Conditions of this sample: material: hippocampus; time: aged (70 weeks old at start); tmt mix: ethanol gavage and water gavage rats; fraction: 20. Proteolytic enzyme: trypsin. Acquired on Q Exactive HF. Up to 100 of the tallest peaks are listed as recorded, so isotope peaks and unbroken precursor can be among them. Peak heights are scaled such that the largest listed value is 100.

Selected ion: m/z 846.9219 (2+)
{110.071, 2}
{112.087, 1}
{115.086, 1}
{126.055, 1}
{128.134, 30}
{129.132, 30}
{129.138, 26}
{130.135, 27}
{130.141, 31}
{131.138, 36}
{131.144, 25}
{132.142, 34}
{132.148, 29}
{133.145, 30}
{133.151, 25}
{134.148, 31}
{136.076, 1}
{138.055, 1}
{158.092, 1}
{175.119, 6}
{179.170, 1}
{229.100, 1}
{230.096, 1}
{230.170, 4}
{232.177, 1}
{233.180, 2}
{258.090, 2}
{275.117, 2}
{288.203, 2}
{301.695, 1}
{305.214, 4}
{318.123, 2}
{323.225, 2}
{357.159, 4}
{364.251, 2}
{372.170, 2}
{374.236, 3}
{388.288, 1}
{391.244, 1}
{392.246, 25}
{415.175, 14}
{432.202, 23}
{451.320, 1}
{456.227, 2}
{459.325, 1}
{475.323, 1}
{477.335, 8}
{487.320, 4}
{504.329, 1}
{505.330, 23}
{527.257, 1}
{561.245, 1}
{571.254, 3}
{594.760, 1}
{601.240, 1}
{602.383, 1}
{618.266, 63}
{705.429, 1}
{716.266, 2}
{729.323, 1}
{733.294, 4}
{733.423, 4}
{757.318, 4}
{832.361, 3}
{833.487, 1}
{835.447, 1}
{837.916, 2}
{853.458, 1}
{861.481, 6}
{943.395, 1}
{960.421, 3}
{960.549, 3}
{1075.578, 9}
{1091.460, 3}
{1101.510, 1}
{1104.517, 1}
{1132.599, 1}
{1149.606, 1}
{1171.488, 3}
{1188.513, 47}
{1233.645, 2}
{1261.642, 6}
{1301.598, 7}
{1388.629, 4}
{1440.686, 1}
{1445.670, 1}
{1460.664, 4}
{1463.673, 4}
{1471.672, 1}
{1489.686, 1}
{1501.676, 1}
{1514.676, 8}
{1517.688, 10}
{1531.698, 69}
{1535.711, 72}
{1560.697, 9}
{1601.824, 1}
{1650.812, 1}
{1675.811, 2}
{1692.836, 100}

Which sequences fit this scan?
(tmtpro)-SIPMQVDGEPC(cam)R [high, 99%]

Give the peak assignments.
112.087  imm R-17
128.134  reporter ion
129.132  reporter ion
129.138  reporter ion
130.135  reporter ion
130.141  reporter ion
131.138  reporter ion
131.144  reporter ion
132.142  reporter ion
132.148  reporter ion
133.145  reporter ion
133.151  reporter ion
134.148  reporter ion
158.092  y1-17
175.119  y1
229.100  PM internal
230.096  PC(cam)-28 internal
258.090  PC(cam) internal
305.214  tag ion
318.123  y2-17
357.159  PMQ internal
364.251  a1
392.246  b1
415.175  y3-17
432.202  y3
456.227  PMQV internal
477.335  a2
487.320  b2-18
505.330  b2
561.245  y4
571.254  PMQVD internal
594.760  y10^2
601.240  y5-17
602.383  b3
618.266  y5
705.429  a4
716.266  y6-17
733.294  y6
733.423  b4
832.361  y7
833.487  a5
837.916  parent-18^2
861.481  b5
943.395  y8-17
960.421  y8
960.549  b6
1075.578  b7
1091.460  y9
1132.599  b8
1171.488  y10-17
1188.513  y10
1233.645  a9
1261.642  b9
1301.598  y11
1692.836  parent

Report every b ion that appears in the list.
b1, b2, b3, b4, b5, b6, b7, b8 and b9.

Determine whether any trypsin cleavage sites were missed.
Count: 0.

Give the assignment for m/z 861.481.
m/z 861.481 is identified as b5, representing the first 5 residues (SIPMQ), charge 1+.

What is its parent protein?
Diacylglycerol kinase iota (Dgki, F1MAB7), residues 669 to 680; the same sequence is also encoded elsewhere (other genes: 1).